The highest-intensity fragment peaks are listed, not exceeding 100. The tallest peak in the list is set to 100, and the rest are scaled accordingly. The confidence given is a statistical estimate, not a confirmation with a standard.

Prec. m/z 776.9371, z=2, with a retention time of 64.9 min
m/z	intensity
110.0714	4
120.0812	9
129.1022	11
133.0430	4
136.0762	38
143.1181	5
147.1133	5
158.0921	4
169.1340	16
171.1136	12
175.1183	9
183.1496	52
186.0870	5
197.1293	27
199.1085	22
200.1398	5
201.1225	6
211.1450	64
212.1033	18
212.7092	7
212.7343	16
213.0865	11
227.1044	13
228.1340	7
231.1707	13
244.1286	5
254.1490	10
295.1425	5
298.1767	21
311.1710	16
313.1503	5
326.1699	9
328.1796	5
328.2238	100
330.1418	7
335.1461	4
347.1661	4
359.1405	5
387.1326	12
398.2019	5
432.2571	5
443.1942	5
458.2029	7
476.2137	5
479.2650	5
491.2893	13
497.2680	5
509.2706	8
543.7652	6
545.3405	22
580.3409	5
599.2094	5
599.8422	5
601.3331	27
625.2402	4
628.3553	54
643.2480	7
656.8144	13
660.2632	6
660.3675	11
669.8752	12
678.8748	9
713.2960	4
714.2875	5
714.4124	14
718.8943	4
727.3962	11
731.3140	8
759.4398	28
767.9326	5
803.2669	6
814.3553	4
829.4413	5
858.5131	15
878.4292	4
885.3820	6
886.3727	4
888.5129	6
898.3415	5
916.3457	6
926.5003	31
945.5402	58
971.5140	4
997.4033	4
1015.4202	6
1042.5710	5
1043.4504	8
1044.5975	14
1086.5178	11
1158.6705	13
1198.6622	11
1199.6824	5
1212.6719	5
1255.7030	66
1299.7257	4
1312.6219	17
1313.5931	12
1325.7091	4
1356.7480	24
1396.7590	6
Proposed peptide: unknown
Observed mass: 1551.860 Da

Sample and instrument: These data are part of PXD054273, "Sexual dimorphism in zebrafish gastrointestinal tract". This one is from Danio rerio. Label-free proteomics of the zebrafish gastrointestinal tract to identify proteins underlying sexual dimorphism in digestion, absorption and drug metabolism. Sample conditions: material: gastrointestinal tract. The peptides result from digestion with trypsin. MS2 spectra: HCD, acquired on Q Exactive HF.